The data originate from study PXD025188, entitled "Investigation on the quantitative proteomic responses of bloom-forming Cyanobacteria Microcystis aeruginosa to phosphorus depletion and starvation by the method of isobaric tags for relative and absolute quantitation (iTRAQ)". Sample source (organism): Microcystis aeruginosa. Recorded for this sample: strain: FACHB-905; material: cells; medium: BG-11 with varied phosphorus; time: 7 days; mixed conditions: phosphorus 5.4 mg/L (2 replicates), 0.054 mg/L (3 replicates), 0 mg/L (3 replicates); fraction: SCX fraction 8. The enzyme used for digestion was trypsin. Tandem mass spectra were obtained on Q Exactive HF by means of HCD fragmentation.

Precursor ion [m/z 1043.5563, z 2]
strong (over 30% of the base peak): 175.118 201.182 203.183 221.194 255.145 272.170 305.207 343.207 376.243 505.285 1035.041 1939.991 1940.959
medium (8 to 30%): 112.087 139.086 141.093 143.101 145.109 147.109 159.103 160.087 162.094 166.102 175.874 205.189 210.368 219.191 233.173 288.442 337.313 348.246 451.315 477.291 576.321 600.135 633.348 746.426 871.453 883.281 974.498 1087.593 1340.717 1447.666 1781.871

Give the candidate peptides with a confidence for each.
(itraq8)-AEAGINNLQGVGVSEAPR
Match probability: 0.99

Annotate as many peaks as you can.
y1 175.118, y2 272.170, y3 343.207, y9 871.453, b1 376.243, b2 505.285, b3 576.321, b4 633.348, b5 746.426, b7 974.498, b8 1087.593, y2-NH3 255.145, a1 348.246, a2 477.291, precursor-NH3 2+ 1035.041, imm R-NH3 112.087, tag ion 305.207

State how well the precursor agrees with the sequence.
The error is -6.7 ppm, given a calculated m/z of 1043.5633.

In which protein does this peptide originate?
Bidirectional hydrogenase hydrogenase subunit (hoxH, B0JU55), residues 360 to 377.

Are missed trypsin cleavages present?
The peptide contains none.